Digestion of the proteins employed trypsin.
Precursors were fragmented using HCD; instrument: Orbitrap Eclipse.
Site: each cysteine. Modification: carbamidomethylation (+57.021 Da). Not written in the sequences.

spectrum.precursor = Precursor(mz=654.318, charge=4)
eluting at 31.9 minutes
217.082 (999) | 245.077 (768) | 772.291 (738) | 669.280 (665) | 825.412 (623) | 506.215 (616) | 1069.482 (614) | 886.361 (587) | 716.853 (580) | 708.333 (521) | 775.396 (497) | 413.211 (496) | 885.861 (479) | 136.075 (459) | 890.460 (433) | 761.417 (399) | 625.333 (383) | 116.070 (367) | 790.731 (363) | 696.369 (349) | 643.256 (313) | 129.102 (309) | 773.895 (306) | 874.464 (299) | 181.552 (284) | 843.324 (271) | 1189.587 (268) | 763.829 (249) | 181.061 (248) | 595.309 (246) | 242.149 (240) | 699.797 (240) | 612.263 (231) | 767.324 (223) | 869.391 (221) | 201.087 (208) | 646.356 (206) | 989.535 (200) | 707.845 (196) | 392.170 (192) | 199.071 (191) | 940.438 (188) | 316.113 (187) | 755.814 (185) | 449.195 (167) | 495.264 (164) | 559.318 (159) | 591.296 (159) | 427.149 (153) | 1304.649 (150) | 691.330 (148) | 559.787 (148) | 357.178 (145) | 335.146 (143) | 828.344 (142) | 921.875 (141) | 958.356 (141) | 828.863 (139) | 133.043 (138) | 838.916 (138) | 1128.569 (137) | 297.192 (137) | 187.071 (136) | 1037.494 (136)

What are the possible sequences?
- DEPAKAGEAAELQDAEVESSAKSGKP [confident, 99%]

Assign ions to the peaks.
* 116.07 = y1
* 217.08 = a2
* 245.08 = b2
* 297.19 = internal PAK
* 316.11 = internal DAE
* 357.18 = internal LQD
* 495.26 = y10++
* 559.79 = y11++
* 595.31 = y12++
* 707.85 = y14-H2O++
* 708.33 = y14-NH3++
* 716.85 = y14++
* 761.42 = y8
* 790.73 = y24+++
* 869.39 = b9
* 890.46 = y9
* 940.44 = b10
* 989.54 = y10
* 1037.49 = y21++
* 1069.48 = b11
* 1128.57 = y23-NH3++
* 1189.59 = y12
* 1304.65 = y13

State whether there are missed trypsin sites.
Cleavage was missed after K5 and K22, for a total of 2.

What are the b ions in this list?
b2, b9, b10 and b11.

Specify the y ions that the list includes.
y1, y8, y9, y10, y11, y12, y13, y14, y21 and y24.

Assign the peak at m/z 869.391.
m/z 869.391 is b9: the first 9 residues (DEPAKAGEA), charge 1+.